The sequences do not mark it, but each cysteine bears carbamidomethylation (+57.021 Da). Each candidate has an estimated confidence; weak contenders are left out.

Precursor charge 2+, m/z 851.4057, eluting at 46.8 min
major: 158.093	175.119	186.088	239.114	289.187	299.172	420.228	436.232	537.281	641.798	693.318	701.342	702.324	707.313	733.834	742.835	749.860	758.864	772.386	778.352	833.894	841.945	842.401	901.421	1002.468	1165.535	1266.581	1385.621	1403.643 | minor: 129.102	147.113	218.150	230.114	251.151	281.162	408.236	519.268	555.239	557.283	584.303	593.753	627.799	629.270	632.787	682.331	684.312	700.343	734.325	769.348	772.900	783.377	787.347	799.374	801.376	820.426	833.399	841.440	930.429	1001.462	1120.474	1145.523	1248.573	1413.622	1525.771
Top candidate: NAIHTYTQ[Deamidated]AGSHMAAK
Reliability: firm
Other contenders: -
Mods: deamidation on Q8
Theoretical neutral mass: 1700.7941 Da
Error: +1.6 ppm
Bond coverage: 13 of 15
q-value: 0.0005
Protein: Catalase (Cat, P24270)
Location: 507-522
Order taken from the database: N1-A2, G10-S11
Fragment assignments: y1-18 at 129.102; y1 at 147.113; a2 at 158.093; b2 at 186.088; y2 at 218.150; internal-HT at 239.114; internal-IH at 251.151; b3-18 at 281.162; y3 at 289.187; b3 at 299.172; a4 at 408.236; y4 at 420.228; b4 at 436.232; b5-18 at 519.268; b5 at 537.281; y5 at 557.283; b12-18(2+) at 632.787; b12(2+) at 641.798; b6-18 at 682.331; y7-17 at 684.312; y13-18(2+) at 693.318; b6 at 700.343; y7 at 701.342; y13(2+) at 702.324; b13(2+) at 707.313; b14-18(2+) at 733.834; b14-17(2+) at 734.325; b14(2+) at 742.835; y14-18(2+) at 749.860; y14(2+) at 758.864; b15-18(2+) at 769.348; y8 at 772.386; b15(2+) at 778.352; b7-18 at 783.377; parent-18(2+) at 842.401; y9 at 901.421; b8 at 930.429; b9 at 1001.462; y10 at 1002.468; b11 at 1145.523; y11 at 1165.535; y12-18 at 1248.573; y12 at 1266.581; y13-18 at 1385.621; y13 at 1403.643; b13 at 1413.622

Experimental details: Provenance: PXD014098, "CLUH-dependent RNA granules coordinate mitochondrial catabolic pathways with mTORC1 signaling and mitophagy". The sample was sourced from Mus musculus. Recorded for this sample: material: primary hepatocytes; genotype: liver-specific Cluh knockout. The sample was digested using trypsin. The instrument was Q Exactive, and the fragmentation method was HCD.